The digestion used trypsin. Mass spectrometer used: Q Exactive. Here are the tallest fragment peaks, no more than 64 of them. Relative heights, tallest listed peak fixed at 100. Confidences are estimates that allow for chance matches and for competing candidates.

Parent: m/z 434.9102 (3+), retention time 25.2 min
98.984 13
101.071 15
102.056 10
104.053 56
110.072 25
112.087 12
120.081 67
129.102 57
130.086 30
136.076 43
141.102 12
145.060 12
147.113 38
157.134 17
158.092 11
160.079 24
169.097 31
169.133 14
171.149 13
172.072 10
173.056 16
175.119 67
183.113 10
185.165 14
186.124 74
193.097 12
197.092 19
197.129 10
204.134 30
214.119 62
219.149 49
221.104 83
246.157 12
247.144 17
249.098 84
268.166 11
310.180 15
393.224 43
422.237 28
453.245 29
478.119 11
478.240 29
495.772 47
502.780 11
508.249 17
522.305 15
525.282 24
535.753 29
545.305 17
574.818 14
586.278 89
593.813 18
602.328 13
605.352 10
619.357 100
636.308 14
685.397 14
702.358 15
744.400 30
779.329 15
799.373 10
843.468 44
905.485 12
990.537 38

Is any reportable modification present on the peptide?
Modifications to report: none.

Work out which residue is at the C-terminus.
The residue is lysine (K).

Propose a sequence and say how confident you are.
VNVFVERPSQK [99%]

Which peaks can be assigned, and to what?
101.071 -> imm(Q); 102.056 -> imm(E); 112.087 -> imm(R-NH3); 120.081 -> imm(F); 129.102 -> y(1)-H2O; 130.086 -> y(1)-NH3; 147.113 -> y(1); 186.124 -> a(2); 197.092 -> b(2)-NH3; 214.119 -> b(2); 422.237 -> y(7)²⁺; 495.772 -> y(8)²⁺; 545.305 -> y(9)²⁺; 593.813 -> y(10)-NH3²⁺; 602.328 -> y(10)²⁺; 744.400 -> y(6); 843.468 -> y(7); 990.537 -> y(8)
Likely co-fragmented peptide: MTDRYGADFAR, charge 3, m/z 434.87; its peaks: 175.119 -> y(1); 246.157 -> y(2); 393.224 -> y(3); 508.249 -> y(4); 636.308 -> y(6); 799.373 -> y(7)